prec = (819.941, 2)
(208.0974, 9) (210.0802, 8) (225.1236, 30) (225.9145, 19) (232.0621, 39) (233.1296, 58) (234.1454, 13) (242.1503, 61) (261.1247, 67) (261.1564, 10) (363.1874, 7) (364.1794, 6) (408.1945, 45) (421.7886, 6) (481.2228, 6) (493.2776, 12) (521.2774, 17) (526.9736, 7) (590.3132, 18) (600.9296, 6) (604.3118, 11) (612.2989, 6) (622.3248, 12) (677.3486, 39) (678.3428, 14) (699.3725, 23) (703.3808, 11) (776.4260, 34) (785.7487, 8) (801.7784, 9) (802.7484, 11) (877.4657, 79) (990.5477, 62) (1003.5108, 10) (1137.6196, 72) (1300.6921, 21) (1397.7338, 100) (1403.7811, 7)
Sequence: LQPYFITVSNIESK, 0.99
Mods: none | Calculated mass: 1637.8665 Da | Intensity explained: 74% | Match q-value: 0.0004
Peak annotations:
(208.0974, 9) [n/a] (210.0802, 8) [n/a] (225.1236, 30) [b2-NH3] (225.9145, 19) [n/a] (232.0621, 39) [n/a] (233.1296, 58) [internal-PY-CO] (234.1454, 13) [y2] (242.1503, 61) [b2] (261.1247, 67) [internal-PY] (261.1564, 10) [n/a] (363.1874, 7) [y3] (364.1794, 6) [n/a] (408.1945, 45) [internal-PYF] (421.7886, 6) [n/a] (481.2228, 6) [n/a] (493.2776, 12) [n/a] (521.2774, 17) [internal-PYFI] (526.9736, 7) [n/a] (590.3132, 18) [y5] (600.9296, 6) [n/a] (604.3118, 11) [n/a] (612.2989, 6) [n/a] (622.3248, 12) [internal-PYFIT] (677.3486, 39) [y6] (678.3428, 14) [n/a] (699.3725, 23) [y12^2] (703.3808, 11) [n/a] (776.4260, 34) [n/a] (785.7487, 8) [n/a] (801.7784, 9) [n/a] (802.7484, 11) [n/a] (877.4657, 79) [y8] (990.5477, 62) [y9] (1003.5108, 10) [n/a] (1137.6196, 72) [y10] (1300.6921, 21) [y11] (1397.7338, 100) [y12] (1403.7811, 7) [n/a]

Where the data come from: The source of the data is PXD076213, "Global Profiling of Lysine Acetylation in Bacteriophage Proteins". Proteins were subjected to digestion with trypsin. Note that the data were acquired on Q Exactive HF with HCD fragmentation.